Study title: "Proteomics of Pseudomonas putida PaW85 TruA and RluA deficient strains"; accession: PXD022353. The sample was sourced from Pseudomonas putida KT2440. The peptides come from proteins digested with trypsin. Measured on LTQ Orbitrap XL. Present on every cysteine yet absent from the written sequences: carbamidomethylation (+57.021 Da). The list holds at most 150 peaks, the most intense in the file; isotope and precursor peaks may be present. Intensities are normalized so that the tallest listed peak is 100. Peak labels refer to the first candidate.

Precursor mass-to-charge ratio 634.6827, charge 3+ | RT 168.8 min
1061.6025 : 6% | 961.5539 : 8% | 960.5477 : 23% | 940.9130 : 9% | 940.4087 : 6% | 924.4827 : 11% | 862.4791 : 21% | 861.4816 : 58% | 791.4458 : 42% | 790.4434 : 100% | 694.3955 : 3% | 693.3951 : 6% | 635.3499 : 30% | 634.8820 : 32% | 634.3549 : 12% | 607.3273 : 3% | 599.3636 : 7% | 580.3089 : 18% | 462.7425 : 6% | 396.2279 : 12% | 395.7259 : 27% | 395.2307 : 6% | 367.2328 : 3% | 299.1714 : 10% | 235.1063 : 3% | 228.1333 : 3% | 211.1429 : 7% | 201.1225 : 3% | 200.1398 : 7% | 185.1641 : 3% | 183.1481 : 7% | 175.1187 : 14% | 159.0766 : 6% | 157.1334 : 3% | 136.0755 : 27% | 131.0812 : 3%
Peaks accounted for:
y6: 790.44
y7: 861.48
y6 iso1: 791.45
y6^2: 395.73
immonium Y: 136.08
y8: 960.55
y7 iso1: 862.48
y4: 580.31
y1: 175.12
y6^2 iso1: 396.23
b9-H2O: 924.48
b3: 299.17
y8 iso1: 961.55
PL internal: 211.14
PL-CO internal: 183.15
a2: 200.14
b4-NH3: 395.23
y5: 693.40
y9: 1061.60
b2: 228.13
TV internal: 201.12
y5 iso1: 694.40
Match: QVAIVSNETVAPLYLER
Conf.: firm
Chemical formula: C85H140N22O27
Monoisotopic mass: 1901.0258 Da
Error: +0.2 ppm
Matched intensity: 77%
Backbone bonds with an ion: 9 of 16
Protein: 3-dehydroquinate synthase (aroB, Q88CV2)
Protein's organism: Pseudomonas putida
Neutral mass: 1901.026 Da